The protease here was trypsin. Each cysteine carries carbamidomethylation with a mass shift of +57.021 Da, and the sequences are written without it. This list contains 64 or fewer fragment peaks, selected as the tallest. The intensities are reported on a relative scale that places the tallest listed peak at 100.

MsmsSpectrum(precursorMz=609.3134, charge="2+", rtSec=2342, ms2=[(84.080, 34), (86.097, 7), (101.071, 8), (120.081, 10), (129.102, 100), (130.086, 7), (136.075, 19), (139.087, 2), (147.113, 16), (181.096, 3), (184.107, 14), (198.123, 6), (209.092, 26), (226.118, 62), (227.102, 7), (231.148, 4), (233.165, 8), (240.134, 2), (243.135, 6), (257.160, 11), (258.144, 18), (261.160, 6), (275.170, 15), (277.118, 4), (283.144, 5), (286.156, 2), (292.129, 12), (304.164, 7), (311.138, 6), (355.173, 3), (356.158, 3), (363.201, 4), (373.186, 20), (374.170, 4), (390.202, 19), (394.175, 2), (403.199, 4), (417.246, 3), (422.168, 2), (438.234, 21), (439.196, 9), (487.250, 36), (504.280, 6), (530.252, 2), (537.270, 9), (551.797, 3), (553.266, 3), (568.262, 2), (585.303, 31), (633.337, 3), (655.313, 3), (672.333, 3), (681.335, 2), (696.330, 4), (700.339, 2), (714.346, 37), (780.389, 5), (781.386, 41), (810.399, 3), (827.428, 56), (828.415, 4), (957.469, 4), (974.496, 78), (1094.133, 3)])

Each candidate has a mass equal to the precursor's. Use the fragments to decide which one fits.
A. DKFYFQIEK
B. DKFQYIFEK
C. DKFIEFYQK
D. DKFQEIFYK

It is C, DKFIEFYQK. The matched b and y ions number 4 for A, 4 for B, 10 for C and 4 for D.

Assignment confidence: firm
Fragment annotation:
mz,ion
84.080,immonium K-NH3
86.097,immonium L/I
101.071,immonium Q
120.081,immonium F
129.102,y1-H2O
130.086,y1-NH3
136.075,immonium Y
147.113,y1
226.118,b2-H2O
227.102,b2-NH3
233.165,FI-CO internal
243.135,IE internal
257.160,y2-H2O
258.144,y2-NH3
261.160,FI internal
275.170,y2
277.118,EF internal
283.144,FY-CO internal
292.129,YQ internal
311.138,FY internal
363.201,a3
373.186,b3-H2O
374.170,b3-NH3
390.202,FIE internal
438.234,y3
439.196,FYQ internal
487.250,b4-NH3
504.280,b4
537.270,FIEF internal
551.797,y8²⁺
553.266,IEFY internal
585.303,y4
696.330,y5-H2O
714.346,y5
780.389,b6
810.399,y6-NH3
827.428,y6
957.469,y7-NH3
974.496,y7